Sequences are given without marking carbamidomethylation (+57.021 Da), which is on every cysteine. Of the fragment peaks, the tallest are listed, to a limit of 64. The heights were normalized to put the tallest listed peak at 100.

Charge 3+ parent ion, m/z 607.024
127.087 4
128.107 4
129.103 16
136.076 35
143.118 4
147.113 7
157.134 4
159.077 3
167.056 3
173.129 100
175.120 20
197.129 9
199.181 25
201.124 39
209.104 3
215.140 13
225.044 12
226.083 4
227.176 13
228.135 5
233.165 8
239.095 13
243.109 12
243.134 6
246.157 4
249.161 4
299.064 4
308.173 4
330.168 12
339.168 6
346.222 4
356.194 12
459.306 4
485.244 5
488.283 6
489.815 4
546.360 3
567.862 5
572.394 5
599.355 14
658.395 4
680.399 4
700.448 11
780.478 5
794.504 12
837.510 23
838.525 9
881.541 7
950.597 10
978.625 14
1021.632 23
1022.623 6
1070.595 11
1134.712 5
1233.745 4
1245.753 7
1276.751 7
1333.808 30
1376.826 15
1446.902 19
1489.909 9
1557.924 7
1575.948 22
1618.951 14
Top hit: SLEINQIALHQLIK(carb)R
Certainty: probable
Elemental formula: C80H139N25O23
Calculated monoisotopic mass: 1818.0476 Da
Bond coverage: 12 of 14
Order taken from the database: S1-L2, N5-Q6
Marked peaks:
mz,ion
173.129,a2
175.120,y1
199.181,internal LI-CO
201.124,b2
215.140,internal LE-CO
227.176,internal LI
228.135,internal IN
243.109,internal NQ
243.134,internal LE
330.168,b3
346.222,y2
356.194,internal INQ
459.306,y3
485.244,internal EINQ
567.862,y9(2+)
572.394,y4
680.399,y11-NH3(2+)
700.448,y5
837.510,y6
838.525,y6 iso1
950.597,y7
1021.632,y8
1022.623,y8 iso1
1134.712,y9
1245.753,y10-NH3
1376.826,y11
1489.909,y12
1618.951,y13

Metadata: The sample material stems from Enterobacter cloacae. Sample conditions: strain: ATCC 23355; material: cell lysate; extract: streptavidin enrichment of click-labelled proteins. Protease: trypsin. Mass spectrometer used: Q Exactive Plus. Where isotope peaks gave a fragment's charge, it was converted to its singly charged m/z.